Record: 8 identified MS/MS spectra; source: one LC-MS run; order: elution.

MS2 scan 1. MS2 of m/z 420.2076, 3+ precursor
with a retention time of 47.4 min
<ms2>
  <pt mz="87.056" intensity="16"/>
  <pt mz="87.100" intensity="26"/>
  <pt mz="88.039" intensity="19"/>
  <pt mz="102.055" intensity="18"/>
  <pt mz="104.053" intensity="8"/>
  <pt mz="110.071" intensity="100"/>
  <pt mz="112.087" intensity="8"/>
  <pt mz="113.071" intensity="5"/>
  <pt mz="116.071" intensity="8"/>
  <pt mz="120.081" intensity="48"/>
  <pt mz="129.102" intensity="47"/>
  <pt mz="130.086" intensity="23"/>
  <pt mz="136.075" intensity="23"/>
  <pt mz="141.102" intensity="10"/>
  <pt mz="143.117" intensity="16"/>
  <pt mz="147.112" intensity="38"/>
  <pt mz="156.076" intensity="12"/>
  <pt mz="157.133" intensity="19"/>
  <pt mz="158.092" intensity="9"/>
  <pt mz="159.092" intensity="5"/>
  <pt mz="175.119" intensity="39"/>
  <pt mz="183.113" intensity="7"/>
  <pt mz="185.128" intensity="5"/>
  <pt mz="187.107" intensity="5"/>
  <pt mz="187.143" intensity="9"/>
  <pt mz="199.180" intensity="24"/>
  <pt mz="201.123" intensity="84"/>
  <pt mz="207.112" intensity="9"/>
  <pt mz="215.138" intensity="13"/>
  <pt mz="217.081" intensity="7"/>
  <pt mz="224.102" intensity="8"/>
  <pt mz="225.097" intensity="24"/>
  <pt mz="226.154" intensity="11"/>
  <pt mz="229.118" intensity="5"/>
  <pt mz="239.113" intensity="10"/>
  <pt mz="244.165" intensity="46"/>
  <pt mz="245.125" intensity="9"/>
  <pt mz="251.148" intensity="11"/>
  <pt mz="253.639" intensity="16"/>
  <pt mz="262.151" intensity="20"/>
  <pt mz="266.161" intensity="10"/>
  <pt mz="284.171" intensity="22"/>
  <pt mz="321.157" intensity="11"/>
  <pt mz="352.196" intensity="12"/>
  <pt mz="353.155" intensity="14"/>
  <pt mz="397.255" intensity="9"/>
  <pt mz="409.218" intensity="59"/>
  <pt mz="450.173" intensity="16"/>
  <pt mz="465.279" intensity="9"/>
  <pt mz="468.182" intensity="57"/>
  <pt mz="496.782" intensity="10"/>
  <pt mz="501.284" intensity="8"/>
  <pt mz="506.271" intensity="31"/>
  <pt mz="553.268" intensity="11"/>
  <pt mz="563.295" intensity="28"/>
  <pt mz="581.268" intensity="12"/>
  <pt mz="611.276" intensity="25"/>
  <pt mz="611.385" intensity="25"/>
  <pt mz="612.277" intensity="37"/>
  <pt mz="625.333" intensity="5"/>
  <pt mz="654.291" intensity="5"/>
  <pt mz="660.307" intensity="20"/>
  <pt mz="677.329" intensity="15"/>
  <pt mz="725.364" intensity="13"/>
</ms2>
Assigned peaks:
175.119,y1+
262.151,y2+
409.218,y3+
506.271,y4+
253.639,y4++
563.295,y5+
677.329,y6+
225.097,b2+
353.155,b4+
468.182,b5+
581.268,b6+
158.092,y1-NH3+
245.125,y2-NH3+
660.307,y6-NH3+
450.173,b5-H2O+
553.268,a6+
201.123,internal-DL-CO
229.118,internal-DL
87.056,immonium N
88.039,immonium D
110.071,immonium H
112.087,immonium R-NH3
120.081,immonium F
Top hit: HSGADLNGPFSR via the M+1 peak [secure]
Modifications: none | Theoretical neutral mass: 1256.5898 Da | Precursor neutral mass: 1257.601 Da (M+1 peak)

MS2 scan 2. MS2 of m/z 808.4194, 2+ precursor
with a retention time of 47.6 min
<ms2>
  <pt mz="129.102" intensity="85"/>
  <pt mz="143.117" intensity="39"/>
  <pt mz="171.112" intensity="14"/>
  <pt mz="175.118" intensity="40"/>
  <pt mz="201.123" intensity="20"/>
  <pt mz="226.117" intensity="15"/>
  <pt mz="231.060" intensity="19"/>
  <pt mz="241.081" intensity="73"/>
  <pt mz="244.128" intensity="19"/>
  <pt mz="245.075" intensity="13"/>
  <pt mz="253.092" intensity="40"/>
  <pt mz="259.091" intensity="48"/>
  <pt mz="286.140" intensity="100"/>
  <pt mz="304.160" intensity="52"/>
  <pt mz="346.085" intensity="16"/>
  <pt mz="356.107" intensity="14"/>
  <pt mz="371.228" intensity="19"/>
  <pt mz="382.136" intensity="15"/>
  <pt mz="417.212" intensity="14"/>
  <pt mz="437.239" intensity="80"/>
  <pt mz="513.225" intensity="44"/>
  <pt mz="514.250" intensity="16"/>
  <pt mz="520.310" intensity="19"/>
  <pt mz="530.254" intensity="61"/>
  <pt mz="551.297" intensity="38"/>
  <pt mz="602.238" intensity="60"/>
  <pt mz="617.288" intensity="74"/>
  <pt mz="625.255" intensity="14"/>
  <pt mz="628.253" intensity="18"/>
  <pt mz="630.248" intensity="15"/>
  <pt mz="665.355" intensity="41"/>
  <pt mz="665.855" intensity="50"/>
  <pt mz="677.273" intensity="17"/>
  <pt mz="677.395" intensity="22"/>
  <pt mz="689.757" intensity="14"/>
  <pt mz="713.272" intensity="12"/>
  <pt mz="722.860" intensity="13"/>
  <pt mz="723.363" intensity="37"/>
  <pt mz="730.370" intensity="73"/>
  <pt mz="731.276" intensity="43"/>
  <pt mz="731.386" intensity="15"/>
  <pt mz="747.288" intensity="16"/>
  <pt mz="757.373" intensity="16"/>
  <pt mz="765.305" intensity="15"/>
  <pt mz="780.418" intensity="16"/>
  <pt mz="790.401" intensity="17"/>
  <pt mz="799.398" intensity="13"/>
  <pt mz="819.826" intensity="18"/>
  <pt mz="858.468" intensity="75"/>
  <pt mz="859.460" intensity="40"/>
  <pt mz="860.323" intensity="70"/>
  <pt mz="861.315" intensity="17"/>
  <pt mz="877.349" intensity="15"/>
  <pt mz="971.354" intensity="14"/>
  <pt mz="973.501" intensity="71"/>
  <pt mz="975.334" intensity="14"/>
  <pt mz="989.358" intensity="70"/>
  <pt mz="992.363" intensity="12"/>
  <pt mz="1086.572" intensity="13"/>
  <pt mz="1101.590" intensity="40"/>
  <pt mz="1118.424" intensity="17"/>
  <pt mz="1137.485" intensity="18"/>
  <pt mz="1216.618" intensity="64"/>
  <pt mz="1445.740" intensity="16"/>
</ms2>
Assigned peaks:
175.118,y1+
304.160,y2+
530.254,y4+
617.288,y5+
730.370,y6+
858.468,y7+
973.501,y8+
1101.590,y9+
551.297,y9++
1216.618,y10+
665.355,y11++
722.860,y12++
171.112,b2+
286.140,b3+
514.250,b5+
757.373,b7+
513.225,y4-NH3+
143.117,a2+
799.398,precursor-NH3++
201.123,internal-LS
241.081,internal-EE-H2O
244.128,internal-DK
259.091,internal-EE
665.855,y11++ isotope
723.363,y12++ isotope
Top hit: AVDIDKDKLSPEER via the M+1 peak [secure]
Modifications: none | Theoretical neutral mass: 1613.8261 Da | Precursor neutral mass: 1614.824 Da (M+1 peak)

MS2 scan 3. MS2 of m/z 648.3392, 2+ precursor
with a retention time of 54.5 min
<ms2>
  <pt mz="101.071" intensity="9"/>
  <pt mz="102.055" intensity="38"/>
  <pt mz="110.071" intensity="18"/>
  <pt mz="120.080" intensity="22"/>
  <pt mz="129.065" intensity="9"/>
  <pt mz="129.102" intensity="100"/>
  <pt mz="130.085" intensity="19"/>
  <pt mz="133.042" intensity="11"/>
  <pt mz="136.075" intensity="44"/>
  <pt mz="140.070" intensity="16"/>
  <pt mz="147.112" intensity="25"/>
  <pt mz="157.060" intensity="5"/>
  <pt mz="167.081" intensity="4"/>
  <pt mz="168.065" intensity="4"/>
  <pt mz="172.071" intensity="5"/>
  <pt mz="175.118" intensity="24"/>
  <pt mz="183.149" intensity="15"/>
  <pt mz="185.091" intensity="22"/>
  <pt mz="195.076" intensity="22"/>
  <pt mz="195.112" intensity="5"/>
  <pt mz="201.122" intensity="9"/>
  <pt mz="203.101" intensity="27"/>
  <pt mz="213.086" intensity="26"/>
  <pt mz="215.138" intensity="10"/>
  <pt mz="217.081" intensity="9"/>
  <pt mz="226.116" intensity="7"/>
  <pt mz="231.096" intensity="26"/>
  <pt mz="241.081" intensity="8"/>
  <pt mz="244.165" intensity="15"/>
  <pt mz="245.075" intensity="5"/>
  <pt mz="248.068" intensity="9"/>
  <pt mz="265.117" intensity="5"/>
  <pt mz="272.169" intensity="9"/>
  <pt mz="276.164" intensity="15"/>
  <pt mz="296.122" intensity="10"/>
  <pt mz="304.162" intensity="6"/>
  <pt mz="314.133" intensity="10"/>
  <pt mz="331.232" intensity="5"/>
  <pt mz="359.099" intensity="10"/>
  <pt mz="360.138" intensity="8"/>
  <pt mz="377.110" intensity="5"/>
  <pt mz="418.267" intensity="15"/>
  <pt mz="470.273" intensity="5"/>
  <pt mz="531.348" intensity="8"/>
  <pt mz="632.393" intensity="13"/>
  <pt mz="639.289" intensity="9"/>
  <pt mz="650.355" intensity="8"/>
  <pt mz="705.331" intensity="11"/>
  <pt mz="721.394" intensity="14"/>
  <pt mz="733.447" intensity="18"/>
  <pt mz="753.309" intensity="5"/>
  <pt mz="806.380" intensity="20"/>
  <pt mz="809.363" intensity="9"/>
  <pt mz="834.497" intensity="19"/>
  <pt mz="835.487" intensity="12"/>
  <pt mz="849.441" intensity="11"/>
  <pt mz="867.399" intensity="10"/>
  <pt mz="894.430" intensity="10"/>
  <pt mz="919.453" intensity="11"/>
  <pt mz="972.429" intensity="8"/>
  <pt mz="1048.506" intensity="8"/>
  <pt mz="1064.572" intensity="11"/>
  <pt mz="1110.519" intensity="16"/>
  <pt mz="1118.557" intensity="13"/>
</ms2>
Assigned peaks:
147.112,y1+
331.232,y3+
418.267,y4+
531.348,y5+
632.393,y6+
733.447,y7+
834.497,y8+
1064.572,y10+
231.096,b2+
129.102,y1-H2O+
130.085,y1-NH3+
213.086,b2-H2O+
314.133,b3-H2O+
102.055,a1+
203.101,a2+
Top hit: ETTETTTLSAIK via the M+1 peak [secure]
Modifications: none | Theoretical neutral mass: 1293.6664 Da | Precursor neutral mass: 1294.664 Da (M+1 peak)

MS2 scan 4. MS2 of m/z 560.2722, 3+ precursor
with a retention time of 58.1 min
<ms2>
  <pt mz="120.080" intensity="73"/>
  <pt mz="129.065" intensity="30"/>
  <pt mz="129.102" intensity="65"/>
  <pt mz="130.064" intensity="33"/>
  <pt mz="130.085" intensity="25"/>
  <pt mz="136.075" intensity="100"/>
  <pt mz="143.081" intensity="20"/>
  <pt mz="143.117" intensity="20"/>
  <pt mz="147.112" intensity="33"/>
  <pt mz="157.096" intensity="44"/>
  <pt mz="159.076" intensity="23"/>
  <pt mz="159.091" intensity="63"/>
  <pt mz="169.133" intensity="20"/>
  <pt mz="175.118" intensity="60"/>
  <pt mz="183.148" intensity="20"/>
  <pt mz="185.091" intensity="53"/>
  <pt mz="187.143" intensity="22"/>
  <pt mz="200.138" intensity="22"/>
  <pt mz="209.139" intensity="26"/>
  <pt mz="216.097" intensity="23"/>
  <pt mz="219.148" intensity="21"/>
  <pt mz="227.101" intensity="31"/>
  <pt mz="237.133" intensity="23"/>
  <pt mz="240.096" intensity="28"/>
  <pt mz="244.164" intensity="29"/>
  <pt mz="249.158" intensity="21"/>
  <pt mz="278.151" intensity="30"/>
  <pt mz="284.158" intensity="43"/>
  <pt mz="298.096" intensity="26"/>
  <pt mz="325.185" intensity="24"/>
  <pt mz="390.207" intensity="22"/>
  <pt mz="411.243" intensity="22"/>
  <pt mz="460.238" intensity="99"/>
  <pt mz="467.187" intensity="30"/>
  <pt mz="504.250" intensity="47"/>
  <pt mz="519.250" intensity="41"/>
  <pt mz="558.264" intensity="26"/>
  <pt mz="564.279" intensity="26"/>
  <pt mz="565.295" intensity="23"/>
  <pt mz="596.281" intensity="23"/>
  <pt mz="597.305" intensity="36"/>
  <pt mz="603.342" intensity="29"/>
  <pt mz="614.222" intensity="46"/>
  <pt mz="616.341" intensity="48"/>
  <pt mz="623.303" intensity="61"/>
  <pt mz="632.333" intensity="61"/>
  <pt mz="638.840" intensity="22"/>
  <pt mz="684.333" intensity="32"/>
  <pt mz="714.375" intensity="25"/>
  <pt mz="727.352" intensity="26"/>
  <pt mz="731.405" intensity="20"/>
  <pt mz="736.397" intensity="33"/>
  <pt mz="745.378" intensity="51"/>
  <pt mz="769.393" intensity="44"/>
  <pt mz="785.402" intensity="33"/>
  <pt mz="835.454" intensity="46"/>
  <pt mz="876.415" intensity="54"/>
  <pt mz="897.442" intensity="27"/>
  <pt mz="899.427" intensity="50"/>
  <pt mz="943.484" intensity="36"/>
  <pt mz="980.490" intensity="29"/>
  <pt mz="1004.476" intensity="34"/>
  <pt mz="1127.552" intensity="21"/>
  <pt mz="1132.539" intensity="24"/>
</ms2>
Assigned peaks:
175.118,y1+
390.207,y3+
519.250,y4+
632.333,y5+
769.393,y6+
897.442,y7+
596.281,y9++
159.076,b2+
980.490,y8-CH4SO+
1127.552,y9-CH4SO+
564.279,y9-CH4SO++
120.080,immonium F
Top hit: TGTNLFM(ox)QHLESQR via the M+1 peak [secure]
Modifications: oxidation on M7 | Theoretical neutral mass: 1676.7941 Da | Precursor neutral mass: 1677.795 Da (M+1 peak)

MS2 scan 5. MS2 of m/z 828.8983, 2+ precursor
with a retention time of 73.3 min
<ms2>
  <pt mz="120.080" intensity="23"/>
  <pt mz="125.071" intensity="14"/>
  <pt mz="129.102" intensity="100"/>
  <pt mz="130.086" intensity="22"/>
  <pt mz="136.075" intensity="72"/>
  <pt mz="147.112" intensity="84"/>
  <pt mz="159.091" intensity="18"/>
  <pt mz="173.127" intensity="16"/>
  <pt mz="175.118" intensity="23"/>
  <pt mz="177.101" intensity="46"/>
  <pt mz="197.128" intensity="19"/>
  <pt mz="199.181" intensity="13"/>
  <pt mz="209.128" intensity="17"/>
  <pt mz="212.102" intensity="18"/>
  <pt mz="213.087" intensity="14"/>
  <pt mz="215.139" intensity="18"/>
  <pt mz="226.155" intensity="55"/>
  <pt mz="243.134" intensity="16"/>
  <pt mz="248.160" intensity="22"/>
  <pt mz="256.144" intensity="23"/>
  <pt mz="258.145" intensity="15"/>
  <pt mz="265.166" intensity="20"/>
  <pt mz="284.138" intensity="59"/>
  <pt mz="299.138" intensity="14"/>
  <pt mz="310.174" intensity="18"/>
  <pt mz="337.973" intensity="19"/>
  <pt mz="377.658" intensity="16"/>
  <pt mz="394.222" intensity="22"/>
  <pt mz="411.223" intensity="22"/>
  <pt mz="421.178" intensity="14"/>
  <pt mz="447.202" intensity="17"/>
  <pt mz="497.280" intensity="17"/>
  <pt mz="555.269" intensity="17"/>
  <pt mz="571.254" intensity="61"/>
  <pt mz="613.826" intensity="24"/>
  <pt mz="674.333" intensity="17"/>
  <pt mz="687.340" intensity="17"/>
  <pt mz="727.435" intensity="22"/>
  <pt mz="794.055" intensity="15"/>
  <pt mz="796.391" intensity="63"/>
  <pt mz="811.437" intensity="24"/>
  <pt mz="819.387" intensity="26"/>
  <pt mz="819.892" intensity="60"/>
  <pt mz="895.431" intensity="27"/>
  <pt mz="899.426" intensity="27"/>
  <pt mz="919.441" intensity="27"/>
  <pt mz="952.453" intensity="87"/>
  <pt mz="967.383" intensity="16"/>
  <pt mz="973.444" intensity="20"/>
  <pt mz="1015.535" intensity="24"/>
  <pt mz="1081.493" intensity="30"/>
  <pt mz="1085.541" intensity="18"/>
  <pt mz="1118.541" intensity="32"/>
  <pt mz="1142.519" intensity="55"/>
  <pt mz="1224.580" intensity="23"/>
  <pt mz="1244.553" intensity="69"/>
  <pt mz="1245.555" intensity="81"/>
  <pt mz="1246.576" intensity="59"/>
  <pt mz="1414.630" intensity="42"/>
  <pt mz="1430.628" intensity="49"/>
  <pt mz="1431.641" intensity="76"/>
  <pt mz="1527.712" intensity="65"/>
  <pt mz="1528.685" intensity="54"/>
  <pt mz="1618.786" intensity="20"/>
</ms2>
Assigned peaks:
147.112,y1+
310.174,y2+
411.223,y3+
571.254,y4+
895.431,y7+
952.453,y8+
1081.493,y9+
1244.553,y10+
1430.628,y11+
1527.712,y12+
226.155,b2+
1085.541,b9+
1245.555,b10+
129.102,y1-H2O+
130.086,y1-NH3+
209.128,b2-NH3+
394.222,b3-H2O+
819.387,precursor-H2O++
819.892,precursor-NH3++
212.102,internal-PN
256.144,internal-PW-CO
284.138,internal-PW
447.202,internal-PWY
136.075,immonium Y
159.091,immonium W
1431.641,y11+ isotope
Top hit: KPWYEGPNIC(cam)TYK via the M+1 peak [secure]
Modifications: carbamidomethylation on C10 | Theoretical neutral mass: 1654.7814 Da | Precursor neutral mass: 1655.782 Da (M+1 peak)

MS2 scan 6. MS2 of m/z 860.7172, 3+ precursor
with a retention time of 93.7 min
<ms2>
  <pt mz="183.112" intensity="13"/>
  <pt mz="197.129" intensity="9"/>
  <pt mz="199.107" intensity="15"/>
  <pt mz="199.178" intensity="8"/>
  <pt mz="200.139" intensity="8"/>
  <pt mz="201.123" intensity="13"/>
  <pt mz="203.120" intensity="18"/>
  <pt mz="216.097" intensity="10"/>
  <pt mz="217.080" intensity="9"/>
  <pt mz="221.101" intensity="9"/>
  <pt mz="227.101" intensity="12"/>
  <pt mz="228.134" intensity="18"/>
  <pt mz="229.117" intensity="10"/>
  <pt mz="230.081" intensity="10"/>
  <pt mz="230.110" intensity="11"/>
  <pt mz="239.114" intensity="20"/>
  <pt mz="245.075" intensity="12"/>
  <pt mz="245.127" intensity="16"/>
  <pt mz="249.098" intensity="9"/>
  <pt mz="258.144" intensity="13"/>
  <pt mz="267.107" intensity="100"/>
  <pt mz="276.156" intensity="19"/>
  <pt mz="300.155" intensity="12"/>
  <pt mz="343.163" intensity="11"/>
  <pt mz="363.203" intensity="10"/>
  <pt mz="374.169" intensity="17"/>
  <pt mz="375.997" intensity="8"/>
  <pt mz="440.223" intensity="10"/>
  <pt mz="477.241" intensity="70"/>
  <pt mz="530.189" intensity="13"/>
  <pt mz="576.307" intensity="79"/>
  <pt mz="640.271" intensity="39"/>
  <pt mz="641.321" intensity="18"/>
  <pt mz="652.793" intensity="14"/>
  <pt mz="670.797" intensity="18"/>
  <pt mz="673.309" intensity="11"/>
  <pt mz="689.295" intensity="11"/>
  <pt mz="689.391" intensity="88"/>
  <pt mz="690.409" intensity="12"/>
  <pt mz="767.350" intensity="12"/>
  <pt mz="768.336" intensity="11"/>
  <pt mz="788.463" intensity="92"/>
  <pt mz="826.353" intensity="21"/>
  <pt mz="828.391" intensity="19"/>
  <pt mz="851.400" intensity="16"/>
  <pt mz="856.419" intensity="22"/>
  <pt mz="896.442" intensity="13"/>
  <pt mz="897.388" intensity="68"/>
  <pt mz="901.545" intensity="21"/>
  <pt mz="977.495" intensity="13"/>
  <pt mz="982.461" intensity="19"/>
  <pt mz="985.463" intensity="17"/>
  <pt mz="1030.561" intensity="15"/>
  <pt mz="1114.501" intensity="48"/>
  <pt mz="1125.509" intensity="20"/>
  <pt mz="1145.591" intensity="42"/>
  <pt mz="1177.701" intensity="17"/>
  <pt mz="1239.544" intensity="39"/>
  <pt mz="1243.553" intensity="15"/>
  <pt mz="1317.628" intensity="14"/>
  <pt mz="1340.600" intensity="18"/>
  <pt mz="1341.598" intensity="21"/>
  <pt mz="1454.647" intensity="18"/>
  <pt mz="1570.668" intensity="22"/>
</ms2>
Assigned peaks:
276.156,y2+
641.321,y5+
856.419,y7+
985.463,y8+
1114.501,y9+
1243.553,y10+
1340.600,y11+
670.797,y11++
1454.647,y12+
267.107,b2+
640.271,b5+
826.353,b6+
897.388,b7+
1125.509,b9+
1239.544,b10+
258.144,y2-H2O+
249.098,b2-H2O+
239.114,a2+
300.155,internal-ALD
343.163,internal-LDN
374.169,internal-EPF
1341.598,y11+ isotope
Top hit: HEPFEWALDNPEEETNHVEEK via the M+1 peak [secure]
Modifications: none | Theoretical neutral mass: 2578.1248 Da | Precursor neutral mass: 2579.130 Da (M+1 peak)

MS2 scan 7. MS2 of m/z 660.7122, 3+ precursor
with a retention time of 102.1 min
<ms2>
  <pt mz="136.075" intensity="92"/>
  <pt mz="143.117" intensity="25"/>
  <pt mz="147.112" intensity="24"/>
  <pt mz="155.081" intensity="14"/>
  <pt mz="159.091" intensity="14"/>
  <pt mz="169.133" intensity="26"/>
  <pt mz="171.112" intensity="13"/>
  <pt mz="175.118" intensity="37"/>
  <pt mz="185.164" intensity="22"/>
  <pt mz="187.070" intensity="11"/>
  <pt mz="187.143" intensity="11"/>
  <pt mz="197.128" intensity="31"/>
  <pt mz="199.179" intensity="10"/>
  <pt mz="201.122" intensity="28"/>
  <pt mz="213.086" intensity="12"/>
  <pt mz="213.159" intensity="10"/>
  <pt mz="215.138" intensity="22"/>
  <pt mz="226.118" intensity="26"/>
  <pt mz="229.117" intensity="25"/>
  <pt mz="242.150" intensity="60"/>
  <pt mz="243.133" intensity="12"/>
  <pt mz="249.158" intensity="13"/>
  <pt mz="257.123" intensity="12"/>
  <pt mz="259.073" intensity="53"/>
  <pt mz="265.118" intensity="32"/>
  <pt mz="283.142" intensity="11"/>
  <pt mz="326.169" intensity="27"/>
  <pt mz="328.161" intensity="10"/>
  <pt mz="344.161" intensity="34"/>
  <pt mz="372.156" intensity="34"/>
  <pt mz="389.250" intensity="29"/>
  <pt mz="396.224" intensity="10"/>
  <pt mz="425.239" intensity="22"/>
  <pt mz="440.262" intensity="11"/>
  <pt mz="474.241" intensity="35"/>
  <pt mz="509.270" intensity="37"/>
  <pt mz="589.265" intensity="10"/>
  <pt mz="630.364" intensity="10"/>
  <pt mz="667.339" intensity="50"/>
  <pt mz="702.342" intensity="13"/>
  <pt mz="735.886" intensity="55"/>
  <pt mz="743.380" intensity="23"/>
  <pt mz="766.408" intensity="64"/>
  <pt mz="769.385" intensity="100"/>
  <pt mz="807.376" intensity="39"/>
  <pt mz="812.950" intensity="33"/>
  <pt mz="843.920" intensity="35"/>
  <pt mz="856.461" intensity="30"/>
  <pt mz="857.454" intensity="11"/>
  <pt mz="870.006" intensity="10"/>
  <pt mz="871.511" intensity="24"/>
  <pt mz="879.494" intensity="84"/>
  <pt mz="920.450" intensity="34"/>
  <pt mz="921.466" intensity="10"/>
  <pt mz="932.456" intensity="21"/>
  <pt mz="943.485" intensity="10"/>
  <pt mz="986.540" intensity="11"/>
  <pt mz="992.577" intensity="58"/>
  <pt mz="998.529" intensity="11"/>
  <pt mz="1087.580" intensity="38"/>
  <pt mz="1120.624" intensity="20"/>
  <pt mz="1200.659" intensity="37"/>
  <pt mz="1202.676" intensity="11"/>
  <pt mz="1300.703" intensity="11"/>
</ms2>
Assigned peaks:
175.118,y1+
871.511,y7+
986.540,y8+
1087.580,y9+
1200.659,y10+
812.950,y14++
242.150,b2+
Top hit: LQLPVEVLTDNKNVQLR via the M+1 peak [probable]
Modifications: none | Theoretical neutral mass: 1978.1211 Da | Precursor neutral mass: 1979.115 Da (M+1 peak)

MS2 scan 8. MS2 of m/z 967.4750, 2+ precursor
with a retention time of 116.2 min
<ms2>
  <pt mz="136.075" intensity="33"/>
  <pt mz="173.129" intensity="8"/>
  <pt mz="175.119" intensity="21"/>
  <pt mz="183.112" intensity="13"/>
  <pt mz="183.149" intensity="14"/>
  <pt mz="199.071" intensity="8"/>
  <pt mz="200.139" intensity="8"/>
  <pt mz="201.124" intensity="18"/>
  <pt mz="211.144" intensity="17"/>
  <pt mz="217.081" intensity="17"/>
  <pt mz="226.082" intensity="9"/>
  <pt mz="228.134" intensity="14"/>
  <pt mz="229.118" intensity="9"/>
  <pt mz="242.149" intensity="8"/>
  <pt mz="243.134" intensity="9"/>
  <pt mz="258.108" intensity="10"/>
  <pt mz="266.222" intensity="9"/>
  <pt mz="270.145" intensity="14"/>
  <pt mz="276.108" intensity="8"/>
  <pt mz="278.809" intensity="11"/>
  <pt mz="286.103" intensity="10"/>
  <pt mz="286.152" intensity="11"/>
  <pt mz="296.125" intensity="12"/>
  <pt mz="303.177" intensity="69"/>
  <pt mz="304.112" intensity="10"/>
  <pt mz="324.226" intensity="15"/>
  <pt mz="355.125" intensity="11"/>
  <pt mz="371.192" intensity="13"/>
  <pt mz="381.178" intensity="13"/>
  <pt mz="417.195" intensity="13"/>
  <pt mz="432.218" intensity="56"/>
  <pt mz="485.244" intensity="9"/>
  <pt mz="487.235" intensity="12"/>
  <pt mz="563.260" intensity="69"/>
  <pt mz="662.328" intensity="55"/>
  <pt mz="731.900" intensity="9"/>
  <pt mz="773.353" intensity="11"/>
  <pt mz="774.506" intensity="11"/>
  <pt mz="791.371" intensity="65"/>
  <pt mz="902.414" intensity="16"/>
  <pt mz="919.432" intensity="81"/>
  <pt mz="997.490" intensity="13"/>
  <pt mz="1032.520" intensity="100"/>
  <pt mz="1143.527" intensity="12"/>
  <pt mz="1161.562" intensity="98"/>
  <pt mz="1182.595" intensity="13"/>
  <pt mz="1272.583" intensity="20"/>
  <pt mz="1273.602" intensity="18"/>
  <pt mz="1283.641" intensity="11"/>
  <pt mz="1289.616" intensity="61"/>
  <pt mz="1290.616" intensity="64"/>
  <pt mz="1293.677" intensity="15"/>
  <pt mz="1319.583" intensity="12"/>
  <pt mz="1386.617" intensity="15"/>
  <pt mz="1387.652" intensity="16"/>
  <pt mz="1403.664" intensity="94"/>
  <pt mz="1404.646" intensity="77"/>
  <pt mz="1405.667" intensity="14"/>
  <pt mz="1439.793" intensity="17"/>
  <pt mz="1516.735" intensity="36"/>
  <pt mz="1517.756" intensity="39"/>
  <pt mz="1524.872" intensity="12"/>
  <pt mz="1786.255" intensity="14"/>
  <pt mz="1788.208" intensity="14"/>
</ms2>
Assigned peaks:
175.119,y1+
303.177,y2+
432.218,y3+
563.260,y4+
662.328,y5+
791.371,y6+
919.432,y7+
1032.520,y8+
1161.562,y9+
1289.616,y10+
1403.664,y11+
1516.735,y12+
201.124,b2+
417.195,b4+
286.152,y2-NH3+
773.353,y6-H2O+
902.414,y7-NH3+
1272.583,y10-NH3+
1386.617,y11-NH3+
183.112,b2-H2O+
270.145,b3-H2O+
997.490,b9-NH3+
173.129,a2+
199.071,internal-SE-H2O
200.139,internal-LN-CO
217.081,internal-SE
228.134,internal-LN
229.118,internal-EV
242.149,internal-LQ
243.134,internal-EL
258.108,internal-QE
286.103,internal-SSE-H2O
304.112,internal-SSE
371.192,internal-QEL
1290.616,y10+ isotope
Top hit: LSSELNQELQEVMEQR via the M+1 peak [secure]
Modifications: none | Theoretical neutral mass: 1931.9259 Da | Precursor neutral mass: 1932.935 Da (M+1 peak)

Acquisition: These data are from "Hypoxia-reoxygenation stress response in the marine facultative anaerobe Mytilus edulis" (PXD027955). Taxonomy: Mytilus edulis. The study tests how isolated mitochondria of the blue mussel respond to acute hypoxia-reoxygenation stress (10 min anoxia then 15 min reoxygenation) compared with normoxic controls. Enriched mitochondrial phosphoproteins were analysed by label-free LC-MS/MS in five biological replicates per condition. Sample details: material: digestive gland mitochondria; extract: phosphoprotein enrichment; treatment: hypoxia-reoxygenation (10 min anoxia, 15 min reoxygenation). Enzymatic digestion was performed using trypsin. Source instrument: Q Exactive.